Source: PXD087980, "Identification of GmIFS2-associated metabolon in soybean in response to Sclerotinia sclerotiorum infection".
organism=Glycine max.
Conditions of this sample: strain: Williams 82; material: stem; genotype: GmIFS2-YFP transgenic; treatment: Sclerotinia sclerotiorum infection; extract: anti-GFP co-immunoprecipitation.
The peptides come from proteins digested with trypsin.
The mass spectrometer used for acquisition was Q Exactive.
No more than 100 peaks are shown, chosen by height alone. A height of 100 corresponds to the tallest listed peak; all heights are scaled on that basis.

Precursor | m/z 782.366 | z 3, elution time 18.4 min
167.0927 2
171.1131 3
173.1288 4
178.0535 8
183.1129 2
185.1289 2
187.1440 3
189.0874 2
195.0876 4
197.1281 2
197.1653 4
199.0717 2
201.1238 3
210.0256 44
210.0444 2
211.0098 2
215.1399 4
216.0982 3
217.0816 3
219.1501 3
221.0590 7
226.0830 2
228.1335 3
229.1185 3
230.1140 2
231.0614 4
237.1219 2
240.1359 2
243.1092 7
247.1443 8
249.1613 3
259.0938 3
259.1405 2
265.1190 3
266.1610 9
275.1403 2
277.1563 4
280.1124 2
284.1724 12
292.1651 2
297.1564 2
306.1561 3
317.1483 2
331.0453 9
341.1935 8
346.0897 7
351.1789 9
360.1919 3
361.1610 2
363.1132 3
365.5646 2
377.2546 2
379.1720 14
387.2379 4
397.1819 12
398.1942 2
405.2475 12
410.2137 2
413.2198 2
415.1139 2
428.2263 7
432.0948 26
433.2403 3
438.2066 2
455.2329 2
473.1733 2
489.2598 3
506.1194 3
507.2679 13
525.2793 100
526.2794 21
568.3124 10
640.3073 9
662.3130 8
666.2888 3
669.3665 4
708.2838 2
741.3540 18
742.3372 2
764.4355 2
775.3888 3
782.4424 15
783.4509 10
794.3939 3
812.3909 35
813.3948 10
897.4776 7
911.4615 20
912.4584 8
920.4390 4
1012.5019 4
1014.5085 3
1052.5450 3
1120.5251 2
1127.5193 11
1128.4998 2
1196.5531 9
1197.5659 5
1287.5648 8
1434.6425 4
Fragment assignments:
- y2 +HK, 284.1724
- y3 +G, 341.1935
- y4 +S, 428.2263
- y5 +P, 525.2793
- y6 +D, 640.3073
- y7 +T, 741.3540
- y8 +A, 812.3909
- y9 +V, 911.4615
- b2 +KY, 292.1651
- b3 +I, 405.2475
- b4 +Y, 568.3124
- b5 +T, 669.3665
- b7 +ID, 897.4776
- b8 +D, 1012.5019
- b9 +D, 1127.5193
- b10 +C[Carbamidomethyl], 1287.5648
- b11 +F, 1434.6425
- y2-H2O, 266.1610
- y4-H2O, 410.2137
- y5-H2O, 507.2679
- b2-NH3, 275.1403
- b3-H2O, 387.2379
- b6-H2O, 764.4355
- a3, 377.2546
- int GH-CO, 167.0927
- int VA, 171.1131
- int TI-CO, 187.1440
- int TD-CO, 189.0874
- int GH, 195.0876
- int TI-H2O, 197.1281
- int TD-H2O, 199.0717
- int ID-CO, 201.1238
- int TI, 215.1399
- int TD, 217.0816
- int FV-CO, 219.1501
- int ID, 229.1185
- int DD, 231.0614
- int YT-CO, 237.1219
- int FV, 247.1443
- int YI-CO, 249.1613
- int YT, 265.1190
- int YI, 277.1563
- int DDD, 346.0897
- int PSGH, 379.1720
- int DDDC[Carbamidomethyl], 506.1194
- y5+i, 526.2794
- y8+i, 813.3948
- y9+i, 912.4584
Candidate peptides:
1. KYIYTIDDDC[Carbamidomethyl]FVATDPSGHK (confident, 99%)
Mods: carbamidomethylation on C10
Elemental formula: C104H153N25O35S
Monoisotopic mass: 2344.0682 Da
Share of listed intensity explained: 61%
Precursor neutral mass: 2344.076 Da
Order not shown by the fragments: K1-Y2, I6-D7, H19-K20